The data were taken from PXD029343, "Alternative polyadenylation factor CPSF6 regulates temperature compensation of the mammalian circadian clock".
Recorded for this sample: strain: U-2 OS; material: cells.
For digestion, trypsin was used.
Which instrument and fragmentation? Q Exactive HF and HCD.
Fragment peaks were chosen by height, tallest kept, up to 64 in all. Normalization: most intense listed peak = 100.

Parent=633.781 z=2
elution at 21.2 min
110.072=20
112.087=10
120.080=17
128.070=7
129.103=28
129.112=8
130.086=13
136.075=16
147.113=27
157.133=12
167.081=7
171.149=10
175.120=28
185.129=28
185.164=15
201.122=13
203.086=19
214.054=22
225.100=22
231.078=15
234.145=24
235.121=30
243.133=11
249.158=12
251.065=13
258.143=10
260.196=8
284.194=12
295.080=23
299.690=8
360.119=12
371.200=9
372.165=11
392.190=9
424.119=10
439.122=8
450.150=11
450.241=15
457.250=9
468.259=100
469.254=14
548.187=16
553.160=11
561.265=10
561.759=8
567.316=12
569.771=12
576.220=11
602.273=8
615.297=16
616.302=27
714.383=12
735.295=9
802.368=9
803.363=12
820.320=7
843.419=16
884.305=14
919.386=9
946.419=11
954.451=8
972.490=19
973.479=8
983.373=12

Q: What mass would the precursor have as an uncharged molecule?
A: 1265.547 Da, which is the difference m/z − 1.00728 multiplied by 2.

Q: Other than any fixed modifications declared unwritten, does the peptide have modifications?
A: Yes, the peptide bears oxidation on M1 and oxidation on M2.

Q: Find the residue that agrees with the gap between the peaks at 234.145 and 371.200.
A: The observed gap, 137.055, agrees with the residue mass of histidine (H), 137.059.

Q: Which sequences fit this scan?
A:
1. M(ox)M(ox)EEFVPHSK (99%)

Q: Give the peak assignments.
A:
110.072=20 Imm-H
112.087=10 unassigned
120.080=17 Imm-F
128.070=7 unassigned
129.103=28 y1-H2O
129.112=8 unassigned
130.086=13 y1-NH3
136.075=16 unassigned
147.113=27 y1
157.133=12 unassigned
167.081=7 unassigned
171.149=10 unassigned
175.120=28 unassigned
185.129=28 unassigned
185.164=15 unassigned
201.122=13 unassigned
203.086=19 unassigned
214.054=22 unassigned
225.100=22 unassigned
231.078=15 b2-CH4SO
234.145=24 y2
235.121=30 unassigned
243.133=11 unassigned
249.158=12 unassigned
251.065=13 unassigned
258.143=10 unassigned
260.196=8 unassigned
284.194=12 unassigned
295.080=23 b2
299.690=8 unassigned
360.119=12 b3-CH4SO
371.200=9 y3
372.165=11 unassigned
392.190=9 unassigned
424.119=10 b3
439.122=8 unassigned
450.150=11 unassigned
450.241=15 y4-H2O
457.250=9 unassigned
468.259=100 y4
469.254=14 unassigned
548.187=16 unassigned
553.160=11 b4
561.265=10 unassigned
561.759=8 unassigned
567.316=12 y5
569.771=12 unassigned
576.220=11 unassigned
602.273=8 unassigned
615.297=16 unassigned
616.302=27 unassigned
714.383=12 y6
735.295=9 unassigned
802.368=9 unassigned
803.363=12 unassigned
820.320=7 unassigned
843.419=16 unassigned
884.305=14 unassigned
919.386=9 unassigned
946.419=11 unassigned
954.451=8 y8-H2O
972.490=19 y8
973.479=8 unassigned
983.373=12 unassigned

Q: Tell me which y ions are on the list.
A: y1, y2, y3, y4, y5, y6 and y8.

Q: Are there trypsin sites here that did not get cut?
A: No missed sites.